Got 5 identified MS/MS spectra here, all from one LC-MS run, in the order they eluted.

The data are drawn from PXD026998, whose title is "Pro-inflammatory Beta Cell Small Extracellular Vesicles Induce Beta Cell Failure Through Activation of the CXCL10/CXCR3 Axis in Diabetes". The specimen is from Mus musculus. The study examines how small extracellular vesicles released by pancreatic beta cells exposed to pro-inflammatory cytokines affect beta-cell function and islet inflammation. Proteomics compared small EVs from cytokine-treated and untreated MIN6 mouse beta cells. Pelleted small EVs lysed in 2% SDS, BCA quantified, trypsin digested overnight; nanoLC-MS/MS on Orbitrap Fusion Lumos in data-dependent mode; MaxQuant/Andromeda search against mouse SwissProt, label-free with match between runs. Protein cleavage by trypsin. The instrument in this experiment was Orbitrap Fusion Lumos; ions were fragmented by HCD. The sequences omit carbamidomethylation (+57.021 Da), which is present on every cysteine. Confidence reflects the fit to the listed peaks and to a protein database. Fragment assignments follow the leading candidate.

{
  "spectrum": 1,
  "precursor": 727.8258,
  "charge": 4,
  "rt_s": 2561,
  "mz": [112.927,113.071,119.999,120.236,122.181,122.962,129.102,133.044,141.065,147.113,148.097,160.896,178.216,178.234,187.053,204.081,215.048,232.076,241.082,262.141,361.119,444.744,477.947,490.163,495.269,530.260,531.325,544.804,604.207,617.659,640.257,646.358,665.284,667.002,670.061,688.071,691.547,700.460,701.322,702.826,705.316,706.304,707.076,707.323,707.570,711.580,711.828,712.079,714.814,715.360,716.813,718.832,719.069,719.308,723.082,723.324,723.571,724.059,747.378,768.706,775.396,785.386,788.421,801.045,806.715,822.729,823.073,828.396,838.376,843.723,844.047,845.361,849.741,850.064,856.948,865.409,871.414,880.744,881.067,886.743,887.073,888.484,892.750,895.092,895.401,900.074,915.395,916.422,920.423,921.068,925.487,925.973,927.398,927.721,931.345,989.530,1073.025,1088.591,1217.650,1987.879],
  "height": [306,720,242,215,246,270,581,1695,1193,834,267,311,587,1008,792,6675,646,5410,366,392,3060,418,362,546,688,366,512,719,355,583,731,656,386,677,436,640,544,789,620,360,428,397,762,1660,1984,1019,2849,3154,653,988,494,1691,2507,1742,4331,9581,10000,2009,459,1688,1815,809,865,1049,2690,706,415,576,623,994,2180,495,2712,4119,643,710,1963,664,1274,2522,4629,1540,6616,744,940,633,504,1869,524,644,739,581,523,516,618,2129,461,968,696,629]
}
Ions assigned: 147.11 [y1+ +K], 262.14 [y2+ +D], 531.33 [y4+ +RL], 646.36 [y5+ +D], 775.40 [y6+ +E], 888.48 [y7+ +L], 444.74 [y7++], 989.53 [y8+ +T], 495.27 [y8++], 1088.59 [y9+ +V], 544.80 [y9++], 1217.65 [y10+ +E], 788.42 [y13++ +TEK], 856.95 [y14++ +H], 925.49 [y15++ +H], 715.36 [y17+++ +FM(+15.99)], 768.71 [y18+++ +C], 806.72 [y19+++ +N], 849.74 [y20+++ +E], 892.75 [y21+++ +E], 916.42 [y22+++ +A], 232.08 [b2+ +CA], 361.12 [b3+ +E], 490.16 [b4+ +E], 604.21 [b5+ +N], 640.26 [b15+++], 921.07 [b22+++], 129.10 [y1-H2O+], 133.04 [a1+], 204.08 [a2+], 711.58 [prec-CH4SO++++], 723.08 [prec-H2O++++], 723.32 [prec-NH3++++], 711.83 [prec-CH4SO++++ 13C], 712.08 [prec-CH4SO++++ 13C2], 723.57 [prec-NH3++++ 13C]
Peptide call: CAEENCFM(+15.99)HHTEKEVTLEDRLDK via the M+1 peak
Certainty: 99%
Modified residues: oxidation on M8 | Cleavages seen: 18 of 22 | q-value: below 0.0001 | Measured neutral mass: 2907.274 Da (M+1 peak) | Order not shown by the fragments: F7-M8, T11-K13, R20-L21

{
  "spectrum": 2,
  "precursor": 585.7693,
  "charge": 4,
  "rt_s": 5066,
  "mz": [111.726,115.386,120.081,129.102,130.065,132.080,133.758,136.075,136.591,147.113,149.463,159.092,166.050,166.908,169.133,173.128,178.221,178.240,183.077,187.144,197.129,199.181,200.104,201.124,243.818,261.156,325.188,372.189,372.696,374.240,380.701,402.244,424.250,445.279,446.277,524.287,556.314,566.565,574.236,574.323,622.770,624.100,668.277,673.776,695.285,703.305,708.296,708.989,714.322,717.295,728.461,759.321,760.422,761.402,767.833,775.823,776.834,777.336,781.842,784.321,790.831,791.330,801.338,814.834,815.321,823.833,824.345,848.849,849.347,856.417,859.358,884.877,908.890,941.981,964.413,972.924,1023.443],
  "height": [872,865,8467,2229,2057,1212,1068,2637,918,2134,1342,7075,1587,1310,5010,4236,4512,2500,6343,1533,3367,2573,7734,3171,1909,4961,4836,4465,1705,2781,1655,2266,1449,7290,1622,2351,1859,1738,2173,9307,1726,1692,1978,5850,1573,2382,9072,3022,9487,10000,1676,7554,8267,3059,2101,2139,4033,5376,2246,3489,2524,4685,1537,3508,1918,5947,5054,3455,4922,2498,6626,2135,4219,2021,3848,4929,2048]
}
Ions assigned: 147.11 [y1+ +K], 261.16 [y3+ +GG], 374.24 [y4+ +L], 445.28 [y5+ +A], 574.32 [y6+ +E], 380.70 [y7++ +W], 574.24 [y10++ +D(+37.95)SF], 622.77 [y11++ +P], 759.32 [y14++ +GSE], 823.83 [y15++ +E], 859.36 [y16++ +A], 908.89 [y17++ +V], 972.92 [y18++ +Q], 200.10 [b2+ +AQ], 524.29 [b5+ +PVQ], 129.10 [y1-H2O+], 556.31 [y6-H2O+], 372.19 [y7-NH3++], 814.83 [y15-H2O++], 815.32 [y15-NH3++], 964.41 [y18-NH3++], 183.08 [b2-NH3+], 325.19 [int(QPV)], 120.08 [imm. F], 159.09 [imm. W]
Peptide call: AQPVQVAEGSEPDSFWEALGGK and a calcium ion in place of two protons (+37.947 Da), position not fixed by the fragments
Certainty: 90%
Measured neutral mass: 2339.048 Da

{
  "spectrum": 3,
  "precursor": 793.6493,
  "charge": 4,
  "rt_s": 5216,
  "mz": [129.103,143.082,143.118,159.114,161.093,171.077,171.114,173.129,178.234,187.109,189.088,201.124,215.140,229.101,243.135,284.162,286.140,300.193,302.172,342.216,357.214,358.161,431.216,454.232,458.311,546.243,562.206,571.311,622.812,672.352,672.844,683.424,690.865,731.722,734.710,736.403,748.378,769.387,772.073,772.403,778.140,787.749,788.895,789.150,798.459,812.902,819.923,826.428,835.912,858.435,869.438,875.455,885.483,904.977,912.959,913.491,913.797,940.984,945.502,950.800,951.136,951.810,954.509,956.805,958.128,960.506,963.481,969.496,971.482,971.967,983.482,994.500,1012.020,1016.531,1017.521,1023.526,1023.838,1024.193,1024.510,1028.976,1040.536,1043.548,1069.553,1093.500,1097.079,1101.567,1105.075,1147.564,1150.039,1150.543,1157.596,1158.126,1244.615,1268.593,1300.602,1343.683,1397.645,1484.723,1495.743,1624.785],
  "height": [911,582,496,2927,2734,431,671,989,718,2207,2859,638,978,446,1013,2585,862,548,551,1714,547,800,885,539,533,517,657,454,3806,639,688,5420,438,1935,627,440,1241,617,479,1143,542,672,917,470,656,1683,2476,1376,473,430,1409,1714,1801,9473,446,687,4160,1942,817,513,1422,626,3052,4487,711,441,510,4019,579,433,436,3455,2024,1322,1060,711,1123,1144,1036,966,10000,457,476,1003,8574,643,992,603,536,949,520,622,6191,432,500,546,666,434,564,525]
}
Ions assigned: 458.31 [y4+], 683.42 [y6+ +PQ], 342.22 [y6++], 798.46 [y7+ +D], 885.48 [y8+ +S], 1016.53 [y9+ +M], 1147.56 [y10+ +M], 1244.62 [y11+ +P], 622.81 [y11++], 1343.68 [y12+ +V], 672.35 [y12++], 736.40 [y13++ +K], 1043.55 [y18++], 1157.60 [y20++ +LD], 772.07 [y20+++], 826.43 [y21+++ +Y], 875.46 [y22+++ +F], 913.80 [y23+++ +D], 956.81 [y24+++ +E], 994.50 [y25+++ +L], 189.09 [b2+ +TS], 302.17 [b3+ +L], 431.22 [b4+ +E], 546.24 [b5+ +D], 963.48 [b16++], 1012.02 [b17++ +P], 171.08 [b2-H2O+], 284.16 [b3-H2O+], 161.09 [a2+], 788.90 [prec-NH3++++], 358.16 [int(LED)], 562.21 [int(PMMSD)], 772.40 [y20+++ 13C], 789.15 [prec-NH3++++ 13C]
Peptide call: TSLEDFYLDEERTVKVPMMSDPQAVLR via the M+2 peak
Certainty: 99%
Modified residues: none | Cleavages seen: 16 of 26 | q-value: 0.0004 | Measured neutral mass: 3170.568 Da (M+2 peak) | Order not shown by the fragments: T1-S2, L8-D9, E10-V14, P22-Q23, A24-R27

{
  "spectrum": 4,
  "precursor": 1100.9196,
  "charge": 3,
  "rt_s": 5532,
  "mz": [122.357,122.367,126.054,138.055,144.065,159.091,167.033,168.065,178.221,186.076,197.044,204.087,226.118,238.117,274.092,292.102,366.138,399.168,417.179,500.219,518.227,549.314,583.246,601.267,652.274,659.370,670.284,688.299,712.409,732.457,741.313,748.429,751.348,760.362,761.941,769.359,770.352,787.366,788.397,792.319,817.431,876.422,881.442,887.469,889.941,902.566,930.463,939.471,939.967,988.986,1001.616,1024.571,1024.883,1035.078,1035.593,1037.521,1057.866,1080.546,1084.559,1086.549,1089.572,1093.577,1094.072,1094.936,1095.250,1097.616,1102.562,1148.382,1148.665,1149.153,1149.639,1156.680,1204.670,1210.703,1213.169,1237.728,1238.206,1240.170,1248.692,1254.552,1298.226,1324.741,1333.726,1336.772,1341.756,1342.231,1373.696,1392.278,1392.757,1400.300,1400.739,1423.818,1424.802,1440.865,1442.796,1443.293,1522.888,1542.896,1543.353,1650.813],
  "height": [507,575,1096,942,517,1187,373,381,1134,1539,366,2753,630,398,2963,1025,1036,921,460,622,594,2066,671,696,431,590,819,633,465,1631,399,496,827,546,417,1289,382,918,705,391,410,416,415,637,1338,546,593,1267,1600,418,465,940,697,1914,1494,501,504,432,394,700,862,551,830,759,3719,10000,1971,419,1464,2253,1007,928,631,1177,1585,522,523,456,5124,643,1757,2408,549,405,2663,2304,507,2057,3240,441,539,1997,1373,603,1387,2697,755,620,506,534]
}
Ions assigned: 659.37 [y5+], 788.40 [y6+ +E], 887.47 [y7+ +V], 1097.62 [y9+ +PL], 549.31 [y9++], 1210.70 [y10+ +L], 1324.74 [y11+ +N], 1423.82 [y12+ +V], 712.41 [y12++], 1522.89 [y13+ +V], 761.94 [y13++], 1213.17 [y21++], 1248.69 [y22++ +A], 1298.23 [y23++ +V], 1341.76 [y24++ +S], 1392.28 [y25++ +T], 1442.80 [y26++ +T], 417.18 [b3+ +ETW], 518.23 [b4+ +T], 876.42 [b8+], 1254.55 [b11+ +E(+21.98)VQ], 1650.81 [b15+], 1204.67 [y21-NH3++], 1240.17 [y22-NH3++], 399.17 [b3-H2O+], 500.22 [b4-H2O+], 601.27 [b5-H2O+], 688.30 [b6-H2O+], 787.37 [b7-H2O+], 1094.94 [prec-H2O+++], 1095.25 [prec-NH3+++], 226.12 [int(QP)], 159.09 [imm. W], 1443.29 [y26++ 13C]
Peptide call: ETWTTSVAEVQPSVLQVVNLPLVERPVCK with a sodium ion in place of a proton (+21.982 Da) (unlocalised)
Certainty: 90%
Measured neutral mass: 3299.737 Da

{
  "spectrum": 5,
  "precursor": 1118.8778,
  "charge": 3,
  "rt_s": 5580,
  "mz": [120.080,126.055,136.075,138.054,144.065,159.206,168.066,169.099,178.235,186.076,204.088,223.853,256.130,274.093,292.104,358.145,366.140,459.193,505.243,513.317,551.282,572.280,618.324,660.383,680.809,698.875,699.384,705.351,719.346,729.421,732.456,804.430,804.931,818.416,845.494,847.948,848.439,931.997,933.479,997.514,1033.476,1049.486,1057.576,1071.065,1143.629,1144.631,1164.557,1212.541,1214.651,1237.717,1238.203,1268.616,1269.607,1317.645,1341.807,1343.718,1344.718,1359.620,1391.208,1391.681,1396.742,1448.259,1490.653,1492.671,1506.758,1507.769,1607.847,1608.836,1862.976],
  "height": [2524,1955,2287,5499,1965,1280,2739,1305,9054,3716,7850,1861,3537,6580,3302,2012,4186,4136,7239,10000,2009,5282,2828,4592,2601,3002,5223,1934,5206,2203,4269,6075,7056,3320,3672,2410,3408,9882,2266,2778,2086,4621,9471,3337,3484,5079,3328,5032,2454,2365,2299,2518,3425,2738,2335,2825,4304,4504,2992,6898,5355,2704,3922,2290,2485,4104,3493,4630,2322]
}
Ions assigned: 505.24 [y4+], 618.32 [y5+ +L], 845.49 [y7+ +VK], 1057.58 [y9+ +PD], 1396.74 [y12+ +PEL], 698.88 [y12++], 1607.85 [y14+ +PN], 804.43 [y14++], 847.95 [y15++ +S], 1862.98 [y17+ +PA], 932.00 [y17++], 997.51 [y18++ +M], 1317.65 [y23++], 459.19 [b4+], 572.28 [b5+ +I], 719.35 [b6+ +F], 818.42 [b7+ +V], 1049.49 [b9+ +CA], 1212.54 [b10+ +Y], 1359.62 [b11+ +F], 1490.65 [b12+ +M], 256.13 [int(PAS)], 358.15 [int(PME)], 551.28 [int(PNPEL)], 120.08 [imm. F], 136.08 [imm. Y], 804.93 [y14++ 13C]
Peptide call: TPMEIFVCAYFMPASPNPELPDVKLPM(+15.99)NK via the M+2 peak
Certainty: 95%
Modified residues: oxidation on M27 | Cleavages seen: 15 of 28 | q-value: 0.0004 | Measured neutral mass: 3353.612 Da (M+2 peak) | Order not shown by the fragments: T1-E4, C8-A9, P13-A14, P16-N17, P18-L20, P21-D22, V23-K24, P26-K29